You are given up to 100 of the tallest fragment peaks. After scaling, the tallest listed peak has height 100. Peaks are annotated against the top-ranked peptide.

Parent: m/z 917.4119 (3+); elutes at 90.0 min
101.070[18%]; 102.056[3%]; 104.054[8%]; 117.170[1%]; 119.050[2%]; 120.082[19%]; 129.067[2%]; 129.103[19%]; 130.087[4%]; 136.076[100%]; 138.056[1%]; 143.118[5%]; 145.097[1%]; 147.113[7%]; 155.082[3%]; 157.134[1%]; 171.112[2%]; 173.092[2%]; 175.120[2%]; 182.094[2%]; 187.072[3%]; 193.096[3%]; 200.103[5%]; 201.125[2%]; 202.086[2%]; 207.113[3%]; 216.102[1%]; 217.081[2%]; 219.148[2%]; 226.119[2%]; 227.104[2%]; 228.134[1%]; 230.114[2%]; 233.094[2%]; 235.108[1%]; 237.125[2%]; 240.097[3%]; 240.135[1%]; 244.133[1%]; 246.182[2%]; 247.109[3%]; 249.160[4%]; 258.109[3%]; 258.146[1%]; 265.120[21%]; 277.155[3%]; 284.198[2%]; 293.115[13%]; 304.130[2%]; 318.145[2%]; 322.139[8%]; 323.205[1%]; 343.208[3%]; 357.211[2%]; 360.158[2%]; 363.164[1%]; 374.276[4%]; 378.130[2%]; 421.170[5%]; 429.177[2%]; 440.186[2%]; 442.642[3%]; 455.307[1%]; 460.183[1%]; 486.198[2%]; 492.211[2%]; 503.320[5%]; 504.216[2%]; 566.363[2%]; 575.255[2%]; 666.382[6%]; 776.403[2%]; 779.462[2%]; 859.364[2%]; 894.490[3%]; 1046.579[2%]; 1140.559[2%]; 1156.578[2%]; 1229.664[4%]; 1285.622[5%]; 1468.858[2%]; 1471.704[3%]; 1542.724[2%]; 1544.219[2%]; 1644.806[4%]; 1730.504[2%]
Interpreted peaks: {"y1": 147.113, "y2": 246.182, "y3": 374.276, "y4": 503.320, "y5": 666.382, "y6": 779.462, "y7": 894.490, "y9": 1156.578, "y10": 1285.622, "y12": 1471.704, "y13": 1542.724, "b2": 293.115, "b3": 421.170, "b4": 492.211, "y1-H2O": 129.103, "y1-NH3": 130.087, "a2": 265.120, "int. TA-CO": 145.097, "int. TA-H2O": 155.082, "int. TA": 173.092, "int. AD": 187.072, "int. QA": 200.103, "int. AY-CO": 207.113, "int. EQ-CO": 230.114, "int. MT": 233.094, "int. AY": 235.108, "int. EQ-H2O": 240.097, "int. EK-H2O": 240.135, "int. IY-CO": 249.160, "int. EQ": 258.109, "int. EK": 258.146, "int. IY": 277.155, "int. MTA": 304.130, "int. YTG": 322.139, "int. EKV": 357.211, "int. QAY": 363.164, "int. FN(+0.98)D": 378.130, "Q immonium": 101.070, "E immonium": 102.056, "M immonium": 104.054, "F immonium": 120.082, "Y immonium": 136.076}
Proposed peptide: YEQAYTGYMTAADEFN(+0.98)DIYEKVK (0.95)
Formula: C124H176N26O43S
Explained intensity: 77%
Cleavages seen: 14 of 22
Source protein: Treponemal membrane protein A (HMPREF9195_01440, A0AA87NPU8)
Residues: 232-254
Neutral mass: 2749.214 Da
Residues the ladder does not order: Y1-E2, Y5-T10, A12-D13, F15-N16

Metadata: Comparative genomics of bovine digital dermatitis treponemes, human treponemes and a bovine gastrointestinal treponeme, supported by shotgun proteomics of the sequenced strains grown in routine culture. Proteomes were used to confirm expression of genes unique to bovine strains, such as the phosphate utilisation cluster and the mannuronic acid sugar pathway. Proteolysis was carried out with trypsin. Measurements were performed with Q Exactive as the instrument.